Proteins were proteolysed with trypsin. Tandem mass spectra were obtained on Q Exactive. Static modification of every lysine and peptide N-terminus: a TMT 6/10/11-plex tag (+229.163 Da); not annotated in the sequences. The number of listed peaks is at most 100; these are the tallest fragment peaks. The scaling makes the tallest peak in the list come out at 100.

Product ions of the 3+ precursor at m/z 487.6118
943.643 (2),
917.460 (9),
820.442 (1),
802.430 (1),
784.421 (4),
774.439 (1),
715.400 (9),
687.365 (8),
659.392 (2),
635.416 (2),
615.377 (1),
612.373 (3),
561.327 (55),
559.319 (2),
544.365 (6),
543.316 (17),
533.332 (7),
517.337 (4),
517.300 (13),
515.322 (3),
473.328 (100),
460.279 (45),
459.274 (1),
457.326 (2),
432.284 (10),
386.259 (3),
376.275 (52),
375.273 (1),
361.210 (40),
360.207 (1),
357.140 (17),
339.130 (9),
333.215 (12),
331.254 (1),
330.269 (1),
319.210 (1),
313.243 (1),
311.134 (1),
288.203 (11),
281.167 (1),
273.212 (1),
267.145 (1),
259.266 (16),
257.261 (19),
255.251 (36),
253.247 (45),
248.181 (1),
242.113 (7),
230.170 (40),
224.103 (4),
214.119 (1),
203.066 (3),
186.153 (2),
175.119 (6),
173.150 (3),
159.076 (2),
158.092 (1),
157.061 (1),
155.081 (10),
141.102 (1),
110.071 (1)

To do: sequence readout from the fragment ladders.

The precursor appears at m/z 487.6118 with charge 3+; its neutral mass is 1459.814 Da.

Take water plus a proton (19.018) as the start and read the y series from the C-terminus:
y1 376.275: +357.257 = K(+229.16)
y2 473.328: +97.053 = P
y3 544.365: +71.037 = A
y4 659.392: +115.027 = D
Spacing between the final y ion and MH+: 801.43 = unidentified residues

b ladder, read from the N-terminal end, beginning with a proton (1.007):
b1 361.210: +360.203 = M with the terminal +229.16
b2 460.279: +99.069 = V
b3 561.327: +101.048 = T
b5 715.400: +154.073 = tentatively G + P, order unknown
b6 802.430: +87.030 = S
b7 917.460: +115.030 = D
Subtract the last b ion from the whole peptide (MH+, less water): 525.35 = unidentified residues

From these steps alone: MVT[154.073 Da]SDAPK.

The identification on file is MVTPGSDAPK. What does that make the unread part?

154.073: PG, 154.074 by calculation
Calculated mass 1459.811 Da; observed 1459.814 Da.

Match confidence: 0.99
Ion assignments: 155.081 int PG | 203.066 int SD | 224.103 int PGS-H2O | 230.170 tag ion | 242.113 int PGS | 333.215 a1 | 357.140 int PGSD | 361.210 b1 | 376.275 y1 | 432.284 a2 | 460.279 b2 | 473.328 y2 | 533.332 a3 | 543.316 b3-H2O | 544.365 y3 | 561.327 b3 | 659.392 y4 | 715.400 b5 | 774.439 a6 | 784.421 b6-H2O | 802.430 b6 | 917.460 b7